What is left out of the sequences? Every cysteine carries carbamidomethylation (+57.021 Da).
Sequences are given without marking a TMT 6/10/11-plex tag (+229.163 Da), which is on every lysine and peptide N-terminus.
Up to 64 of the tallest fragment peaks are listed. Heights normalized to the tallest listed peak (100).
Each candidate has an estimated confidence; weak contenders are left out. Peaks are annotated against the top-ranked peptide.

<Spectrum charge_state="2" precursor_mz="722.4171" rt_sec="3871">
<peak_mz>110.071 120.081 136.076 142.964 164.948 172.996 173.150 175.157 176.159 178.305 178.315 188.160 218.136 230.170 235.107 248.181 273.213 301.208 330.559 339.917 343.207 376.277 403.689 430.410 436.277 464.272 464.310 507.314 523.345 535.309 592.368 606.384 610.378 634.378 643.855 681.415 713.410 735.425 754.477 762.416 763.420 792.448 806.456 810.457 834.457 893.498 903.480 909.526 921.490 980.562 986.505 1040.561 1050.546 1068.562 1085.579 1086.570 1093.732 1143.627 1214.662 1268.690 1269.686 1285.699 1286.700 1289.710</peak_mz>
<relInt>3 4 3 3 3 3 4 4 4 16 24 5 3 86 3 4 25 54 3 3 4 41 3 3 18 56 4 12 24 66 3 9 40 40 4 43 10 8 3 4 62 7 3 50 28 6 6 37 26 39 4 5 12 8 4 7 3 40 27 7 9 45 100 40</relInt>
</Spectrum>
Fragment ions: y1 +K at 376.277; y2 +F at 523.345; y3 +S at 610.378; y4 +A at 681.415; y5 +E at 810.457; y6 +V at 909.526; y7 +A at 980.562; y8 +Y at 1143.627; b1 +A at 301.208; b2 +Y at 464.272; b3 +A at 535.309; b4 +V at 634.378; b5 +E at 763.420; b6 +A at 834.457; b7 +S at 921.490; b8 +F at 1068.562; y3-H2O at 592.368; y5-H2O at 792.448; b7-H2O at 903.480; b8-H2O at 1050.546; a1 at 273.213; a2 at 436.277; a3 at 507.314; a4 at 606.384; a5 at 735.425; a7 at 893.498; a8 at 1040.561; p-H2O++ at 713.410; YA internal at 235.107; imm. F at 120.081; imm. Y at 136.076; intact tag at 230.170
Candidate peptides:
1. AYAVEASFK (very strong, 99%)
Modifications: only the fixed ones | Mass error: +1.5 ppm | Share of listed intensity explained: 71% | Cleavages seen: 8 of 8 | Observed mass: 1442.820 Da | Order taken from the database: none

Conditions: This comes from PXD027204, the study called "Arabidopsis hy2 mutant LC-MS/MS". organism=Arabidopsis thaliana. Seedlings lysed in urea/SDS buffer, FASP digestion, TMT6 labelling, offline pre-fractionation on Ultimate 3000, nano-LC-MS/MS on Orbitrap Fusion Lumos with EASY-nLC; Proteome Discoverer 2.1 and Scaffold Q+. Experimental condition: strain: Col-4; material: seedlings; genotype: wild type; medium: half-strength Murashige and Skoog, 1% sucrose, agar; fraction: 5. Peptides were produced with trypsin as the protease. Recorded with HCD fragmentation (instrument: Orbitrap Fusion Lumos).